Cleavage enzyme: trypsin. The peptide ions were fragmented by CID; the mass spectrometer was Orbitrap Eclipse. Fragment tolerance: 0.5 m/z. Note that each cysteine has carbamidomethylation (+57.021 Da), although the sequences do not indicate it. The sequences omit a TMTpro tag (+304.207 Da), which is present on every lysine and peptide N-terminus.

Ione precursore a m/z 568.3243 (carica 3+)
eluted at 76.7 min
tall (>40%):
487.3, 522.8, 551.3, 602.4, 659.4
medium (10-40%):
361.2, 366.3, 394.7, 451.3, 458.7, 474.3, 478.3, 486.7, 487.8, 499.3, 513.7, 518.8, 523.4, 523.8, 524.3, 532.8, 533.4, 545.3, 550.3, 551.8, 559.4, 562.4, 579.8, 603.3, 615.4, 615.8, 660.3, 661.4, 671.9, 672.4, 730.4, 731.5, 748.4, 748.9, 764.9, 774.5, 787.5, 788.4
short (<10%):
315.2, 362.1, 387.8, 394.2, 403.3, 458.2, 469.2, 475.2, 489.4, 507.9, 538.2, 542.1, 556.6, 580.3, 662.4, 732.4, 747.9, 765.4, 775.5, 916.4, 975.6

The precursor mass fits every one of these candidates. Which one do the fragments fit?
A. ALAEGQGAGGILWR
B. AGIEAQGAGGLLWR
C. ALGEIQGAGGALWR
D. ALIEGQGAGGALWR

D; ALIEGQGAGGALWR. b and y ion matches: 4 for A, 2 for B, 12 for C and 14 for D.

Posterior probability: 99%
Ions assigned: [(361.2, "y2"), (362.1, "y2 isotope"), (394.2, "y8 2+"), (458.2, "y9 2+"), (474.3, "y3"), (475.2, "y3 isotope"), (489.4, "b2"), (522.8, "b8 2+"), (545.3, "y4"), (551.3, "y11 2+ or b9 2+"), (562.4, "prec-H2O 3+"), (579.8, "b10 2+"), (602.4, "y5 or b3"), (615.4, "b11 2+"), (659.4, "y6"), (660.3, "y6 isotope"), (671.9, "b12 2+"), (730.4, "y7"), (731.5, "b4"), (732.4, "b4 isotope"), (764.9, "b13 2+"), (787.5, "y8"), (916.4, "b6")]